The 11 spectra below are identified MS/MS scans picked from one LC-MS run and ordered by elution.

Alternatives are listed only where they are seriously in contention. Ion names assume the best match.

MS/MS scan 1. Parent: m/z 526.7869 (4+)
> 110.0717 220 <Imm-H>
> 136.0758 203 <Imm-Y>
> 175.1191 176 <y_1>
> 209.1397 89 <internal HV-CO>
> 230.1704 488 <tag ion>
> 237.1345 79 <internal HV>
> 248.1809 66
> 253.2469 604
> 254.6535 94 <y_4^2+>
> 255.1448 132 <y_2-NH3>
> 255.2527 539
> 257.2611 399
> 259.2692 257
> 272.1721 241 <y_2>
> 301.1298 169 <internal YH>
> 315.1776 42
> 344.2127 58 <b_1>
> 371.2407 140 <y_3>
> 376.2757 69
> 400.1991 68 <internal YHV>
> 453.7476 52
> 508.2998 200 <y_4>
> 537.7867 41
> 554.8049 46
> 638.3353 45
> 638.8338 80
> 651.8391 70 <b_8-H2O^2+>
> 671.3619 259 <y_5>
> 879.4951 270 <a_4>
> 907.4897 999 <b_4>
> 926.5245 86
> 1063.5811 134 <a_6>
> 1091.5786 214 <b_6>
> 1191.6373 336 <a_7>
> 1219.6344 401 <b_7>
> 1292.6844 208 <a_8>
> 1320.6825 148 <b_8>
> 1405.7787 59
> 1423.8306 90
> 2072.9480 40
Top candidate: [+229.1629]-NC[+45.9877]GK[+229.1629]PSQTLYHVPR
Conf.: probable, 90%
Other candidates: none in contention
Neutral mass: 2103.118 Da

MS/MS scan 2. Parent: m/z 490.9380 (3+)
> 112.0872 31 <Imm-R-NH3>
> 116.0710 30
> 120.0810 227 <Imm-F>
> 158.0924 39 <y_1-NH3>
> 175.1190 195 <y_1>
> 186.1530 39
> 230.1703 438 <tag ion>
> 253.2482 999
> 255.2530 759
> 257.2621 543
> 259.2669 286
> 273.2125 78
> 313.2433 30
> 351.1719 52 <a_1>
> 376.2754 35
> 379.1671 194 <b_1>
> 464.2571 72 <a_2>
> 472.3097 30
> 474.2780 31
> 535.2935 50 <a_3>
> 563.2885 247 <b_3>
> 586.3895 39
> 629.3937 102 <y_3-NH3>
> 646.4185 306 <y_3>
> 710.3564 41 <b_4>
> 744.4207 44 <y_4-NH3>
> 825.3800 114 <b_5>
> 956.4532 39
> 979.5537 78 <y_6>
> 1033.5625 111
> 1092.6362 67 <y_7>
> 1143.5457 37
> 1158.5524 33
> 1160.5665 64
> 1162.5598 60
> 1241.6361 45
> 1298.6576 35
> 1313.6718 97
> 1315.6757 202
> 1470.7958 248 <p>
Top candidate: [+229.1629]-C[+45.9877]LAFDNK[+229.1629]R
Conf.: probable, 90%
Other candidates: none in contention
Taxon: Pisum sativum
Neutral mass: 1469.792 Da

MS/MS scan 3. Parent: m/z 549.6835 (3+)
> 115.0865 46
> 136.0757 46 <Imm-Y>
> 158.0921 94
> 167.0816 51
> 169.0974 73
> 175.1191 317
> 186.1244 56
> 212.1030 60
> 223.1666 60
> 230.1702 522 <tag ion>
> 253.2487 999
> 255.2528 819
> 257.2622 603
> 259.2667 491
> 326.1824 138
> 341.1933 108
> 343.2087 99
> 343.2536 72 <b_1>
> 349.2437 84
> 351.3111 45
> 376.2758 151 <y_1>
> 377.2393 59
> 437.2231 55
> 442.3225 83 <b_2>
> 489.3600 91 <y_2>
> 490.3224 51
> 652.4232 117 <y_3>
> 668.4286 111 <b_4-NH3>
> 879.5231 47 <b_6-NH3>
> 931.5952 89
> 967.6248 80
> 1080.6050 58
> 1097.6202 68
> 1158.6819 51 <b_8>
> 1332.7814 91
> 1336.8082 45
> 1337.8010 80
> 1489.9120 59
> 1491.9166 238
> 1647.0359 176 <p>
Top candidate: (+229.16)-LVSRPNVYIK(+229.16)
Conf.: probable, 90%
Other candidates: none in contention
Matched intensity: 22%
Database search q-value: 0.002
Taxon: Pisum sativum
Neutral mass: 1646.029 Da
Order not fixed by the main ion series: S3-V7

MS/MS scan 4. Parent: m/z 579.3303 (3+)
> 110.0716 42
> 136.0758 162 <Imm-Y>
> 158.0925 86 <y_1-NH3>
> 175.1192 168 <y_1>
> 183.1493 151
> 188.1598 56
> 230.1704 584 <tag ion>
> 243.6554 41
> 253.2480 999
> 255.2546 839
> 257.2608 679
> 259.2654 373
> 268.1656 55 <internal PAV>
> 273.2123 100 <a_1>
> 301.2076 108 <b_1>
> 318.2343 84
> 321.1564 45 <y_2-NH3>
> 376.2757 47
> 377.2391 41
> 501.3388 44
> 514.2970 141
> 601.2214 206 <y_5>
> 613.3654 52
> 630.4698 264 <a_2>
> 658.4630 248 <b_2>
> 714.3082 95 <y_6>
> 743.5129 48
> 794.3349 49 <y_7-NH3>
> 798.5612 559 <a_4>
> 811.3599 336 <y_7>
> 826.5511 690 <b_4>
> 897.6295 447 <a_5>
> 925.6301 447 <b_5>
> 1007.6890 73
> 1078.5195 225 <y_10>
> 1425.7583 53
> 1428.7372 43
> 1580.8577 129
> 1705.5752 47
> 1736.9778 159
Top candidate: [+229.1629]-AK[+229.1629]PAVPIGGC[+45.9877]YR
Conf.: probable, 90%
Other candidates: none in contention
Taxon: Pisum sativum
Neutral mass: 1734.969 Da

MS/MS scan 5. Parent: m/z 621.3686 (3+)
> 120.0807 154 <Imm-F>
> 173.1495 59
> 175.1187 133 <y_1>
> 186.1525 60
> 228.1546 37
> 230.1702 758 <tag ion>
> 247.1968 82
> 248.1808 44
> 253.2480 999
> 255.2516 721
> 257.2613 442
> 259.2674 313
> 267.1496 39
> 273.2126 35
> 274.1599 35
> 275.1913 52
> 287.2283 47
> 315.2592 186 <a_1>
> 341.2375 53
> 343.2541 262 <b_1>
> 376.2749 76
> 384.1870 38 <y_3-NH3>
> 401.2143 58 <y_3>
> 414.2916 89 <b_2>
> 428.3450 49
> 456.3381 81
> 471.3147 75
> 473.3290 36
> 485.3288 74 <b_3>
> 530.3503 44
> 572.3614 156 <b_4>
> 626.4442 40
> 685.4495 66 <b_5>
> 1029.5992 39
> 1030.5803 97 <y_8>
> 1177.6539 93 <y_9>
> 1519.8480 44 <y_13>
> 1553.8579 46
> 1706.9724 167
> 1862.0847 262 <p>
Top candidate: (+229.16)-LAASLFGGSAK(+229.16)PER
Conf.: secure, 99%
Other candidates: none in contention
Matched intensity: 40%
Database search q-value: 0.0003
Taxon: Pisum sativum
Neutral mass: 1861.084 Da
Order not fixed by the main ion series: G7-K11, P12-E13

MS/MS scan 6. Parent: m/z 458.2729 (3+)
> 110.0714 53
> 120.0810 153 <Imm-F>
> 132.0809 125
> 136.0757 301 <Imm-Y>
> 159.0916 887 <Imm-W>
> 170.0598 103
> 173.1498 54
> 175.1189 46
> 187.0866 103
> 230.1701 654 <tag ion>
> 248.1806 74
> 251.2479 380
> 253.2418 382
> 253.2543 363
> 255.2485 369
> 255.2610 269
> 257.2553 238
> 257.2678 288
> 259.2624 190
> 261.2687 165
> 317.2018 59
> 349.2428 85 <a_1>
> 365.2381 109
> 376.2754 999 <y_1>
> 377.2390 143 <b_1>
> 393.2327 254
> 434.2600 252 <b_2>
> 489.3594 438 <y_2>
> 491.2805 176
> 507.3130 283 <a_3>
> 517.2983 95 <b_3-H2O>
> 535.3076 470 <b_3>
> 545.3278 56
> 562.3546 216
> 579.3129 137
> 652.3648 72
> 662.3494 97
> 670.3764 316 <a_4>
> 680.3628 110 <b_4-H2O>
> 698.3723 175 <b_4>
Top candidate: (+229.16)-FGTYWIK(+229.16)
Conf.: secure, 99%
Other candidates: none in contention
Matched intensity: 55%
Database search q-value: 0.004
Neutral mass: 1371.797 Da
Order not fixed by the main ion series: none

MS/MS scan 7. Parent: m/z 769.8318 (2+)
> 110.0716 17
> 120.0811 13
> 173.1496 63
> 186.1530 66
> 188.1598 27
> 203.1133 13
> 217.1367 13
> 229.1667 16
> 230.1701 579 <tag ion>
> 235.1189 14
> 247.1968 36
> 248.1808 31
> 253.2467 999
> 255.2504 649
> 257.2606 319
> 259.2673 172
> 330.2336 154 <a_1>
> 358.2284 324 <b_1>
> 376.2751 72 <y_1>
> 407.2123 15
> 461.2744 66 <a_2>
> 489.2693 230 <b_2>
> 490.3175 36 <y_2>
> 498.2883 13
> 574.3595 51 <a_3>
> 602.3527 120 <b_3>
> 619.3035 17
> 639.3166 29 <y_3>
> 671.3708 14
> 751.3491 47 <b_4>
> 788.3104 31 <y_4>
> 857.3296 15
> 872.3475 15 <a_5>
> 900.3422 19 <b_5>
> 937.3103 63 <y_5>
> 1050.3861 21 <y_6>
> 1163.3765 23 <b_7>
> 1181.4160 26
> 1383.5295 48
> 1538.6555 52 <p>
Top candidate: [+229.1629]-QMIC[+45.9877]C[+45.9877]C[+45.9877]NK[+229.1629]
Conf.: probable, 90%
Other candidates: none in contention
Neutral mass: 1537.649 Da

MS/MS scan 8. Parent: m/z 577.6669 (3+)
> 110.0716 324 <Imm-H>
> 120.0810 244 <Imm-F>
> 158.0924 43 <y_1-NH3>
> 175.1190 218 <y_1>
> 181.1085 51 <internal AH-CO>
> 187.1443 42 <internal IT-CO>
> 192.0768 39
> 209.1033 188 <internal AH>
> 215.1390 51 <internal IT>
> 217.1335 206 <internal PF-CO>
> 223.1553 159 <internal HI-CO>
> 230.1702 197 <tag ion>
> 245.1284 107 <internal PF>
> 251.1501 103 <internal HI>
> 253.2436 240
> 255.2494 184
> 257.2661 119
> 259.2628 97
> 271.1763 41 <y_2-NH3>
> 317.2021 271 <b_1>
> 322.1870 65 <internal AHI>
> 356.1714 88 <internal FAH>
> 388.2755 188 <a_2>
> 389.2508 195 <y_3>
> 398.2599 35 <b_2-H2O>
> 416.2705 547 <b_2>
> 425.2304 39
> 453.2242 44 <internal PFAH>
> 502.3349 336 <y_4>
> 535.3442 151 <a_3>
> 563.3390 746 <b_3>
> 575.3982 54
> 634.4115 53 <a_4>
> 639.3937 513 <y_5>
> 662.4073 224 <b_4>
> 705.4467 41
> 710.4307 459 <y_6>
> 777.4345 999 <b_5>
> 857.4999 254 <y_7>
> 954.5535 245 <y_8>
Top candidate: (+229.16)-SVFVDPFAHITLR
Conf.: secure, 99%
Other candidates: none in contention
Matched intensity: 90%
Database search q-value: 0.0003
Taxon: Pisum sativum
Neutral mass: 1729.979 Da
Order not fixed by the main ion series: T11-L12

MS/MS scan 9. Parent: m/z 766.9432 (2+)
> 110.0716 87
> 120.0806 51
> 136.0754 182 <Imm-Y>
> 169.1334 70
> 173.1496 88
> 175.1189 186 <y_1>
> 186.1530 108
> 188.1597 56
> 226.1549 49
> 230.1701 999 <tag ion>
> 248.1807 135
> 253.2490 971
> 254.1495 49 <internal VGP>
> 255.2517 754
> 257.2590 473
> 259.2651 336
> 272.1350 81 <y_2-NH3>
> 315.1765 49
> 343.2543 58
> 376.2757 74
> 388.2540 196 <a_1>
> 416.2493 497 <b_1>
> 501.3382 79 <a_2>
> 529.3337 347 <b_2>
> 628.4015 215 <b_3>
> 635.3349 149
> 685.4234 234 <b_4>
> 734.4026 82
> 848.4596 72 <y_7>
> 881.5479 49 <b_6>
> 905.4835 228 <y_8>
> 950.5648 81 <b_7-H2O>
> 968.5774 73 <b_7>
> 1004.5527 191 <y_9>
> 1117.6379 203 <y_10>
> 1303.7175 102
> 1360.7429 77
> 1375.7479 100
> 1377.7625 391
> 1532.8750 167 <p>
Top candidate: (+229.16)-WLVGPVSLYNR
Conf.: secure, 99%
Other candidates: none in contention
Matched intensity: 49%
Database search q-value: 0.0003
Neutral mass: 1531.872 Da
Order not fixed by the main ion series: P5-V6, L8-N10

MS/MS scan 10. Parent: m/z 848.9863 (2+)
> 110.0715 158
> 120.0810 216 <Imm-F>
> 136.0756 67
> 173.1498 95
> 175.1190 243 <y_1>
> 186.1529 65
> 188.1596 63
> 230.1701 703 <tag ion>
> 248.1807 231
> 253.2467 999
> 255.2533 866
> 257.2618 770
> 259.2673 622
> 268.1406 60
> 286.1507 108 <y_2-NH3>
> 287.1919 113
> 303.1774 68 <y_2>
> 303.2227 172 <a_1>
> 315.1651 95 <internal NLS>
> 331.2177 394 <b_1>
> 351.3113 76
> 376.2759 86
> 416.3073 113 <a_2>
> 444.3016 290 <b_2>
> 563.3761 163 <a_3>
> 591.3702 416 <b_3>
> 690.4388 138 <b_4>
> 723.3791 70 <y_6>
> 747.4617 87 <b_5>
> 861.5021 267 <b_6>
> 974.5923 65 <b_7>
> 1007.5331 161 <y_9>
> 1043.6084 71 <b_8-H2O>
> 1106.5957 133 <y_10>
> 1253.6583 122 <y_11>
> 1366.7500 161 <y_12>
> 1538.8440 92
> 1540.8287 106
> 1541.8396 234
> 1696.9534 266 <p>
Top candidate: (+229.16)-TLFVGNLSFSVQR
Conf.: secure, 99%
Other candidates: none in contention
Matched intensity: 49%
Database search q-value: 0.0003
Neutral mass: 1695.958 Da
Order not fixed by the main ion series: S8-V11

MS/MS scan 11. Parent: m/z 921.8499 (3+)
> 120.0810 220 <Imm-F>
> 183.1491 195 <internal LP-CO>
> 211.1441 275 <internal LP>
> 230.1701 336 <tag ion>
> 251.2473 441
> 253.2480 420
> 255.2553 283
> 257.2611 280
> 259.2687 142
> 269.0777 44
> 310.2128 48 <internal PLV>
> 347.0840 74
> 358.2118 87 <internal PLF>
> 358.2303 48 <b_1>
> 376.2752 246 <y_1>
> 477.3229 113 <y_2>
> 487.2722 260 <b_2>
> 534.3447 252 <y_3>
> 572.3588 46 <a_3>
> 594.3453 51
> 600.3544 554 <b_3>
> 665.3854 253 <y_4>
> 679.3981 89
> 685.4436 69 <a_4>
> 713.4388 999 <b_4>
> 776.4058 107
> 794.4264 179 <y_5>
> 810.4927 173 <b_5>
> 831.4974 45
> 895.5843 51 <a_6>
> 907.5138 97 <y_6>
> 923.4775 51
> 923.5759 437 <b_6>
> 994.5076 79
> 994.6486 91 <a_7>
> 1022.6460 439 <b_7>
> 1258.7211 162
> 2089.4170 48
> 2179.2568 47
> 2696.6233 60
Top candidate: [+229.1629]-QELLPLVPLFC[+45.9877]QSLLEMGTK[+229.1629]
Conf.: probable, 90%
Other candidates: none in contention
Taxon: Pisum sativum
Neutral mass: 2762.528 Da

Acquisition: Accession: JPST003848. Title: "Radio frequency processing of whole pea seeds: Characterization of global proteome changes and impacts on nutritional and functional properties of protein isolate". The sample comes from Lathyrus oleraceus subsp. oleraceus. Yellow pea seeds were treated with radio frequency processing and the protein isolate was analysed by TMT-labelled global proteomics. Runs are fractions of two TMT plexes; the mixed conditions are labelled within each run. Sample conditions: material: seed protein isolate. Digestion was done with trypsin. The instrument in this experiment was Q Exactive.